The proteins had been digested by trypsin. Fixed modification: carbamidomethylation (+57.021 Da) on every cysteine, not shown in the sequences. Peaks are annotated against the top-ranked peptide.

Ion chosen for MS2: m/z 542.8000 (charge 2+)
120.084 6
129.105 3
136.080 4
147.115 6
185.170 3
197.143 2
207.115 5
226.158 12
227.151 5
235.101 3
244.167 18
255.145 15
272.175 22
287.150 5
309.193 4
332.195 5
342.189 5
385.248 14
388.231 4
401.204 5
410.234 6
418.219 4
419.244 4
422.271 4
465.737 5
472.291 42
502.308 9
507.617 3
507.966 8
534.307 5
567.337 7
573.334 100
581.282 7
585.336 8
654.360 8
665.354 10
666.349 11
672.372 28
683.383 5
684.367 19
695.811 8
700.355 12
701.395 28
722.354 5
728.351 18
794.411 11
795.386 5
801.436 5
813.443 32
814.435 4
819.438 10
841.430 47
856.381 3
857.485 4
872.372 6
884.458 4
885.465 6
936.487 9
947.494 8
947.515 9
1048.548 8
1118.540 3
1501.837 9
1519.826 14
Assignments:
* 120.084 = F immonium
* 147.115 = y1
* 244.167 = y2
* 287.150 = b2-NH3
* 418.219 = b3
* 581.282 = b4
* 700.355 = a5
* 728.351 = b5
* 813.443 = a6
* 841.430 = b6
Interpretation: FRNYFIPK, high
Theoretical neutral mass: 1083.5866 Da | Explained intensity: 22% | Backbone bonds with an ion: 5 of 7 | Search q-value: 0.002 | Measured neutral mass: 1083.585 Da | Stretches of unproven order: F1-N3